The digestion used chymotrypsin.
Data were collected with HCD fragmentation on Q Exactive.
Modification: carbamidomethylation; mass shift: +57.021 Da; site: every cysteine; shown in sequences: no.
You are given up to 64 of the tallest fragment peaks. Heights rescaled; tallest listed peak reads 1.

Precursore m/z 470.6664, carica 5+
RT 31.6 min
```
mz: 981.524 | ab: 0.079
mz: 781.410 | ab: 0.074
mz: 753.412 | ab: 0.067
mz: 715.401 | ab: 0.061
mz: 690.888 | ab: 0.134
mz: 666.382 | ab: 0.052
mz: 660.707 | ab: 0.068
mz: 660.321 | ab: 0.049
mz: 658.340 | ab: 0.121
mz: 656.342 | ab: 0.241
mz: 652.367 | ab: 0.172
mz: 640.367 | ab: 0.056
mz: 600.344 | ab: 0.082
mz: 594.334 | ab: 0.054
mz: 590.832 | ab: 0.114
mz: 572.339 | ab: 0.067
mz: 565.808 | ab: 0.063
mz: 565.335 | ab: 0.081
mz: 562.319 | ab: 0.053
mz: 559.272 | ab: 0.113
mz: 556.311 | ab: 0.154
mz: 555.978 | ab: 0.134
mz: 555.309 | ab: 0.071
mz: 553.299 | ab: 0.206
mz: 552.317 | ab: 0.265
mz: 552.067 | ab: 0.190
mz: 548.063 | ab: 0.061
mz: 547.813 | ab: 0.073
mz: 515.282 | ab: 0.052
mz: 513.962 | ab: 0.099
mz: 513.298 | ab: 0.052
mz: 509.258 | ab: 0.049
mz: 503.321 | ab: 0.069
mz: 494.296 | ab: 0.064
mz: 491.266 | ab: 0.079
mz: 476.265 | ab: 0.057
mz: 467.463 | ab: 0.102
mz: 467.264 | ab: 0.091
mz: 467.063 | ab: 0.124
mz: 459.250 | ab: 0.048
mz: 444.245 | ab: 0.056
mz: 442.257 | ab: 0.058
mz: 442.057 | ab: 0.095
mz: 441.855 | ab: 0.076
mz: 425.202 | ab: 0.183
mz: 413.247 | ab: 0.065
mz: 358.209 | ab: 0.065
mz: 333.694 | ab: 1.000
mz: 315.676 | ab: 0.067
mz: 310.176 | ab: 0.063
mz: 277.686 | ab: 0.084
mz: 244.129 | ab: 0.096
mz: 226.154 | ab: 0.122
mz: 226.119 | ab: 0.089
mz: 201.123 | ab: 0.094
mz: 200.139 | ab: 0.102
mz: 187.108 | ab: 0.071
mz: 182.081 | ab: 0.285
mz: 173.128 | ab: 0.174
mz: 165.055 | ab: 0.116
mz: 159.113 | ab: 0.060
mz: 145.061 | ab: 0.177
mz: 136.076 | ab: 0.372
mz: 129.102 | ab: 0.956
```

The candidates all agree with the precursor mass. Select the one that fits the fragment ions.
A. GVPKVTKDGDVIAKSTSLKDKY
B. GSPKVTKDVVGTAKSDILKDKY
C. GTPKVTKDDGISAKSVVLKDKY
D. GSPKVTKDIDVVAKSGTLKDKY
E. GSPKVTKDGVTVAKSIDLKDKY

Candidate E, GSPKVTKDGVTVAKSIDLKDKY. The matched b and y ions number 8 for A, 12 for B, 7 for C, 8 for D and 15 for E.

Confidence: confident
Fragment annotation: {"y5^2+": 333.694, "imm. Y": 136.076, "y1": 182.081, "b6-18": 552.317, "y4": 553.299, "y3": 425.202, "b2": 145.061, "VT-28 internal": 173.128, "y12^2+": 690.888, "p-18^5+": 467.063, "PK internal": 226.154, "y10^2+": 590.832, "AK internal": 200.139, "p-17^5+ isotope": 467.463, "KD internal": 244.129, "y20^5+ isotope": 442.057, "VT internal": 201.123, "p-17^5+": 467.264, "y8^2+": 491.266, "y8": 981.524, "y20^5+": 441.855, "y6": 781.410, "y9^2+": 555.309, "y18^3+": 660.707, "y2": 310.176, "y20^5+ 2nd isotope": 442.257, "b10-18^2+": 476.265, "y11^2+": 640.367, "y5": 666.382}
Looks chimeric with: VSEKDVTSAKALY [z=3] - b2 187.108, b4 444.245, y4 494.296, b5 559.272, y5 565.335, y6 652.367, b6 658.340, y7 753.412